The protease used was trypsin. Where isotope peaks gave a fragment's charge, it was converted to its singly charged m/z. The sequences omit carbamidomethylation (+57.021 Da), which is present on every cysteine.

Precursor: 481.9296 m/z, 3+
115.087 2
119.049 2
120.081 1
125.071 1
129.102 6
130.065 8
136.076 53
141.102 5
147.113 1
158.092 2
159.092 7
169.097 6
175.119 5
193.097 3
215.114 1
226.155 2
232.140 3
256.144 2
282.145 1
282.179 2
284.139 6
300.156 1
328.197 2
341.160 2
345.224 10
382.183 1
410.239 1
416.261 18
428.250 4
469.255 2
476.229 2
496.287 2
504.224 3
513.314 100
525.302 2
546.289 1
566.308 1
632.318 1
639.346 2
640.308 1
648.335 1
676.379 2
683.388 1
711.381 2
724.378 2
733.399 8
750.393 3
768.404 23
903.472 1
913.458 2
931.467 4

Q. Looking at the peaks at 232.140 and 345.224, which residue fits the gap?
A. The gap comes to 113.084. The residue that fits is leucine or isoleucine (L/I), residue mass 113.084.

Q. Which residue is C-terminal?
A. R, arginine.

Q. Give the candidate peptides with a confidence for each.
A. {"KPTTPWGYPALGR": "99%"}

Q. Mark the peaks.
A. y5 (513.31), imm. Y (136.08), b7 (768.40), y4 (416.26), y3 (345.22), y7 (733.40), imm. W (159.09), internal PW (284.14), internal PA (169.10), y1 (175.12), internal PA-CO (141.10), b8 (931.47), b4 (428.25), b7-H2O (750.39), y2 (232.14), internal PWGY (504.22), internal PWG (341.16), y1-NH3 (158.09), internal PAL (282.18), y6 (676.38), internal PW-CO (256.14), y5-NH3 (496.29), b2 (226.16), b5 (525.30), y3-NH3 (328.20), b6 (711.38), b8-H2O (913.46), a8 (903.47), internal PTTPWG (640.31), a6 (683.39), internal PTT-H2O (282.15), internal PTT (300.16), b4-H2O (410.24), y2-NH3 (215.11)

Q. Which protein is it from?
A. Large ribosomal subunit protein uL2cz/uL2cy (rpl2-A, Q3C1N6, Nicotiana sylvestris), residues 243 to 255.

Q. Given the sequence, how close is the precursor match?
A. Error 0.0 ppm vs. calculated m/z 481.9296.

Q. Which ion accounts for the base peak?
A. m/z 513.314 represents y5, namely the last 5 residues (PALGR), charge 1+.